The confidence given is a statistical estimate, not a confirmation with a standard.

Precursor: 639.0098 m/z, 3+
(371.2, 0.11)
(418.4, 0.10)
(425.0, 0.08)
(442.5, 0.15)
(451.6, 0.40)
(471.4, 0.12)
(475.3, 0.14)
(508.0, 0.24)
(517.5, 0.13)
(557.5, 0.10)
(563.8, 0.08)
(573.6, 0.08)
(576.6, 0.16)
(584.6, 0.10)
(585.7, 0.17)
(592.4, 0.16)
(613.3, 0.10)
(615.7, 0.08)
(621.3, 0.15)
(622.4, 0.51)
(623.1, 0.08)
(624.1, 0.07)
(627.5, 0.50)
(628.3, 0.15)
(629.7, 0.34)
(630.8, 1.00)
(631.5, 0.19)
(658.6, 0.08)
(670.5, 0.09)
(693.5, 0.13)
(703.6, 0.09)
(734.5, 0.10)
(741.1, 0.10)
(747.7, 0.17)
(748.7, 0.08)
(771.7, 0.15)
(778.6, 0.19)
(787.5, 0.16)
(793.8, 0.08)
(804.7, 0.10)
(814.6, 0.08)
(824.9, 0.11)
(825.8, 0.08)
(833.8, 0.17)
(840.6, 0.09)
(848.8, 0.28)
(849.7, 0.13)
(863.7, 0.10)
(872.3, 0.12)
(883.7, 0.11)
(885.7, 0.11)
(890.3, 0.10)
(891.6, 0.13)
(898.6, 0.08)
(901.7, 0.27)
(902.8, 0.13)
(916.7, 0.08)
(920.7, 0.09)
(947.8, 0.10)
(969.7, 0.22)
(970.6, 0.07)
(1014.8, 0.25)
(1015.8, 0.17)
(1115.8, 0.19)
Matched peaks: y9 2+ = 451.6, y12 2+ = 629.7, y9 = 901.7, b9 = 1014.8, b9 2+ = 508.0, b9 isotope = 1015.8, b7 = 771.7, y5 = 517.5, y9 isotope = 902.8, b8 = 885.7, y4 = 418.4, b5 = 557.5, y8 = 804.7, y7 = 703.6, b6 = 658.6
Top candidate: KVTDLTINEPTGEVSGVR - 99%
Modifications: none
Monoisotopic mass: 1914.0058 Da
Mass error: +0.9 ppm
Bonds covered: 9 of 17
Observed mass: 1914.008 Da
Order not shown by the fragments: K1-L5, G12-E13, S15-R18

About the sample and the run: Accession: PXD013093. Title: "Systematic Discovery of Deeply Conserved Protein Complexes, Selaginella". Biological source: Selaginella moellendorffii. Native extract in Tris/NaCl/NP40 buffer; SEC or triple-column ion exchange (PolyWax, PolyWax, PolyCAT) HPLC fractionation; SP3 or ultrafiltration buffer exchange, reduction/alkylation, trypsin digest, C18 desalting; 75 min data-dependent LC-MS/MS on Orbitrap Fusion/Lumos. Conditions of this sample: run type: fraction series; material: green tissue; extract: native protein extract, size exclusion chromatography; fraction: SEC fraction 20. The proteins had been digested by trypsin. Which instrument? Orbitrap Fusion Lumos. Expect fragment mass errors of up to 0.5 m/z.